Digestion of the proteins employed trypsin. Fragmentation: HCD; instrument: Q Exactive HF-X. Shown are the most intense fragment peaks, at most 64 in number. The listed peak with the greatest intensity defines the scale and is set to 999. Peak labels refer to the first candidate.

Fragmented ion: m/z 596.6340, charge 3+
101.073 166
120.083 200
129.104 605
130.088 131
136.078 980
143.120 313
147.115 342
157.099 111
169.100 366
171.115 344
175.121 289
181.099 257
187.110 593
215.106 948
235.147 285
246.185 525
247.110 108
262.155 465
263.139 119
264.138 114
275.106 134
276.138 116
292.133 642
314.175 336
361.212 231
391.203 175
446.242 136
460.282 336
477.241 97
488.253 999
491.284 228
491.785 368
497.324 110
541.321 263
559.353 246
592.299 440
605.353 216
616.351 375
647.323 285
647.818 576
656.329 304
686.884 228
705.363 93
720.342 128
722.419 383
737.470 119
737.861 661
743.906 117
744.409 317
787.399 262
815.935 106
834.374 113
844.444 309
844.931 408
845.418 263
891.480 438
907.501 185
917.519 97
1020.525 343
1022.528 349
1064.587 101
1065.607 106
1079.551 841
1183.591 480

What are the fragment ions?
488.253 -> y4+, 136.078 -> immonium Y, 215.106 -> b2+, 737.861 -> y11++, 292.133 -> int. YQ, 187.110 -> a2+, 647.818 -> y10-NH3++, 1183.591 -> y9+, 262.155 -> y2+, 592.299 -> y9++, 891.480 -> y7+, 616.351 -> y5+, 1020.525 -> y8+, 314.175 -> b3+, 744.409 -> y6+, 656.329 -> y10++, 175.121 -> y1+, 647.323 -> y10-H2O++, 787.399 -> y12++, 120.083 -> immonium F, 391.203 -> y3+, 101.073 -> immonium Q, 446.242 -> y7++, 276.138 -> int. FQ, 264.138 -> int. YQ-CO, 477.241 -> b4+

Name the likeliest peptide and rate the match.
VDVYQYEFQKPESR [99%]

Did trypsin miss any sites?
Missed cleavages: none.

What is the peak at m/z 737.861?
The peak at m/z 737.861 belongs to y11++, i.e. the last 11 residues (YQYEFQKPESR), charge 2+.

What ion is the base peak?
Peak m/z 488.253 -> y4+: the last 4 residues (PESR), charge 1+.